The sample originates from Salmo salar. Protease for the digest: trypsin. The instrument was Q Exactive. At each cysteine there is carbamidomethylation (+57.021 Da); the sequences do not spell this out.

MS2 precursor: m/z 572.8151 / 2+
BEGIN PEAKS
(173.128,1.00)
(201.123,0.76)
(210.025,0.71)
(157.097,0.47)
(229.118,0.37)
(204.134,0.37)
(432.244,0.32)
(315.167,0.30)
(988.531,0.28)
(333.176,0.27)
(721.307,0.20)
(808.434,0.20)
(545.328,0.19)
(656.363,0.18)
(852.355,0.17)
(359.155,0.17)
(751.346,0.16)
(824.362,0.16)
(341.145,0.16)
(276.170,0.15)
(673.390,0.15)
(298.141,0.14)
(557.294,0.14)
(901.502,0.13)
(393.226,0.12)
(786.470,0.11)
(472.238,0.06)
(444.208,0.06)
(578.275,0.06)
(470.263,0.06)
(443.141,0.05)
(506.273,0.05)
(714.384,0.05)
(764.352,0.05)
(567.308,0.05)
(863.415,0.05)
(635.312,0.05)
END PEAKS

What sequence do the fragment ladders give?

The neutral mass is 1143.616 Da for the 2+ precursor at m/z 572.8151.

Reading the y ions from the C-terminus, with water plus a proton (19.018) as the start:
y2 204.134: +185.116 = possibly G + K
y3 333.176: +129.042 = E
y4 432.244: +99.068 = V
y5 545.328: +113.084 = L/I
y6 673.390: +128.062 = Q
y7 786.470: +113.080 = L/I
y8 901.502: +115.032 = D
y9 988.531: +87.029 = S
Remainder from the last y ion to MH+: 156.09 = possibly R, or G + V

In the b series, reading runs from the N-terminus and begins at a proton (1.007):
b ion 157.097: +156.090 = possibly R, or G + V
b ion 359.155: +202.058 = possibly A + M, or D + S
b ion 472.238: +113.083 = L/I

Result: <gap 156.090>SDLQLVE<gap 185.116>, incomplete where a mass is shown. L stands for leucine or isoleucine, which have the same mass.

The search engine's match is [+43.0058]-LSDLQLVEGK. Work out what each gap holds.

156.090 = [+43.0058]-L (calculated 156.090)
185.116 = GK (calculated 185.116)
Its calculated mass is 1143.614 Da, and the precursor gives 1143.616.

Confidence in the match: 90%
What each peak is:
ion	m/z
b1	157.097
y2	204.134
y4	432.244
y3-H2O	315.167
y9	988.531
y3	333.176
y5	545.328
y6-NH3	656.363
b3	359.155
b3-H2O	341.145
y6	673.390
y8	901.502
y7	786.470
b4	472.238
int SDLQ	444.208
int DLQL	470.263